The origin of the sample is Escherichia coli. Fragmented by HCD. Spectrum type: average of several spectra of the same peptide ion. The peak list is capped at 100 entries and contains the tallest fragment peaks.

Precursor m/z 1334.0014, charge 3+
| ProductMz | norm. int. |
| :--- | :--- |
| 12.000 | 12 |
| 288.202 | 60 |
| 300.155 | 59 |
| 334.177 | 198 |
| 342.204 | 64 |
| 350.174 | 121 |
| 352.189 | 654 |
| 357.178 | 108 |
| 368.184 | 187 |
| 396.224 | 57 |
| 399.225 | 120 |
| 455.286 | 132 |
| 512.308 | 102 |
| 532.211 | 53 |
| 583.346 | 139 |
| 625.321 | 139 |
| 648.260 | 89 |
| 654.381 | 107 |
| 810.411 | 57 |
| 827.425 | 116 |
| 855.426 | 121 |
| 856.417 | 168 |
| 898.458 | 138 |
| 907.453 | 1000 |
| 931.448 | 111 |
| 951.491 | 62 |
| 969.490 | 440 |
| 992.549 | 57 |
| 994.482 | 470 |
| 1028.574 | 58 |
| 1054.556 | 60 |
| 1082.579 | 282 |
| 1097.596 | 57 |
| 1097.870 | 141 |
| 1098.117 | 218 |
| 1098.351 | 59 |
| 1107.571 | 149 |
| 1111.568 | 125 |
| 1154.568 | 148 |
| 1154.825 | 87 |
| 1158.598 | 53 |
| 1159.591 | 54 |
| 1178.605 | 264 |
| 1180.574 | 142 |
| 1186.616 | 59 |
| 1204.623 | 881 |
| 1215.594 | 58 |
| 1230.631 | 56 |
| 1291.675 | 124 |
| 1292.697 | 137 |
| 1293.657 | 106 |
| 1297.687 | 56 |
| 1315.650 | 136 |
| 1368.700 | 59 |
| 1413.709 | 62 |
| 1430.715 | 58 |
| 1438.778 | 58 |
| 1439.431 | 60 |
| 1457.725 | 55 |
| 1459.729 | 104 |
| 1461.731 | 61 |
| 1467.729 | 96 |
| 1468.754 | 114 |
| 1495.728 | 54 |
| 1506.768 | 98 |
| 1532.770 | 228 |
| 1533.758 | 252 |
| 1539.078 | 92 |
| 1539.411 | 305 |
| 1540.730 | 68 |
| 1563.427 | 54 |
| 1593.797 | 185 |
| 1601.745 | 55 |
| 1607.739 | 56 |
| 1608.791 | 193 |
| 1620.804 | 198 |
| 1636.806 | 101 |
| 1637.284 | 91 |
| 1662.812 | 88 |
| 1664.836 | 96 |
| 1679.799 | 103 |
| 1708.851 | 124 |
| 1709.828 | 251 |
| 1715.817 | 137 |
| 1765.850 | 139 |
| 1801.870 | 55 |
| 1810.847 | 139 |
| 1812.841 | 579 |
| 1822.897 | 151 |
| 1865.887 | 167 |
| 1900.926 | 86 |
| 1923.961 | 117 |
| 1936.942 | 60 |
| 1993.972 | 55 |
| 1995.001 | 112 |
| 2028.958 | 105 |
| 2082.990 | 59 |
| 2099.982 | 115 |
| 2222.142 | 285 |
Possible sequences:
- GDLLLAADEALPAVQSASVDVVWM(+15.99)AEQPLSPGQSYDIK (prob. 90%)
Elemental formula: C177H279N43O60S
Order not fixed by the main ion series: G1-L4, D8-E9, P12-V22, E26-Q27, G32-Q33, S34-K38
Ion assignments: 342.204 int DLL, 368.184 y6-H2O^2, 396.224 int PAVQ, 399.225 b4, 455.286 int DLLL, 512.308 b5, 583.346 b6, 625.321 y5, 648.260 int PGQSYD, 654.381 b7, 810.411 y7, 898.458 b9, 907.453 y8, 951.491 b10-H2O, 969.490 b10, 994.482 y9, 1082.579 b11, 1107.571 y10, 1186.616 y11-H2O, 1204.623 y11, 1315.650 y12-NH3, 1459.729 y27^2, 1461.731 y13, 1532.770 y14, 1533.758 y14 13C, 1664.836 y31-H2O^2, 1679.799 y15, 1801.870 y16-CH4SO, 1865.887 y16, 1900.926 y17-CH4SO